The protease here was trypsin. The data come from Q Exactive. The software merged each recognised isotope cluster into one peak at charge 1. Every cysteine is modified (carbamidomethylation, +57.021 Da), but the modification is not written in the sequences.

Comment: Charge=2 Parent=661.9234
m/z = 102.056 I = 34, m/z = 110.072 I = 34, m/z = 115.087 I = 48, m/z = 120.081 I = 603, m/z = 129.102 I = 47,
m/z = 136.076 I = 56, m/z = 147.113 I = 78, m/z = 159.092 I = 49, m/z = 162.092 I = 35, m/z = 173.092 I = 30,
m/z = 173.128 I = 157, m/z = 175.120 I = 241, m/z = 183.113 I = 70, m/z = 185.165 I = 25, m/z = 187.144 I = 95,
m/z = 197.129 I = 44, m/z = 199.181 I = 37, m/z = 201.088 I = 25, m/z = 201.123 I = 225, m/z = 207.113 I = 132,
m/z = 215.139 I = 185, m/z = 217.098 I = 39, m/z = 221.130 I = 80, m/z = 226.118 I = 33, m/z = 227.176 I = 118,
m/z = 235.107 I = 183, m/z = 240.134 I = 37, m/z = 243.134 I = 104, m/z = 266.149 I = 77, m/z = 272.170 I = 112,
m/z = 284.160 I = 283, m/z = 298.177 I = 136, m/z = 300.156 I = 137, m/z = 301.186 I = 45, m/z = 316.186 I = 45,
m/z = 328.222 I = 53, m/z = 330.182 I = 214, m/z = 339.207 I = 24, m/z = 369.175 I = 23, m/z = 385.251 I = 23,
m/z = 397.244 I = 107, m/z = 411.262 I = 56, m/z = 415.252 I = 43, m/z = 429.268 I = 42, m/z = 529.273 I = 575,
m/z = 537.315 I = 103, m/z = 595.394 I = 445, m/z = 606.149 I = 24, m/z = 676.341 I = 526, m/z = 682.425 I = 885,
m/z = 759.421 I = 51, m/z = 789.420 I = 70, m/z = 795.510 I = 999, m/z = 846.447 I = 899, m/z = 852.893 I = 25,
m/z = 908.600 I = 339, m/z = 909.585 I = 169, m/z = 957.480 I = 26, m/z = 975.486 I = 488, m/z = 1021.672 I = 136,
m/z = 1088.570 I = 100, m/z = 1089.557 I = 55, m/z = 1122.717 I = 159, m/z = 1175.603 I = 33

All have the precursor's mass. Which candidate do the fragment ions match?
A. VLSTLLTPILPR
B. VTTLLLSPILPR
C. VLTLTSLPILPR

Answer: B (VTTLLLSPILPR). How many b and y ions match? 4 for A, 11 for B and 5 for C.

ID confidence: 99%
Explained peaks: 175.120: y1; 272.170: y2; 385.251: y3; 595.394: y5; 682.425: y6; 795.510: y7; 908.600: y8; 1021.672: y9; 1122.717: y10; 201.123: b2; 415.252: b4; 183.113: b2-H2O; 284.160: b3-H2O; 397.244: b4-H2O; 173.128: a2; 187.144: internal TL-CO; 197.129: internal TL-H2O; 199.181: internal LL-CO; 215.139: internal TL; 227.176: internal LL; 298.177: internal LSP; 316.186: internal TTL; 328.222: internal TLL; 411.262: internal LLSP; 429.268: internal TTLL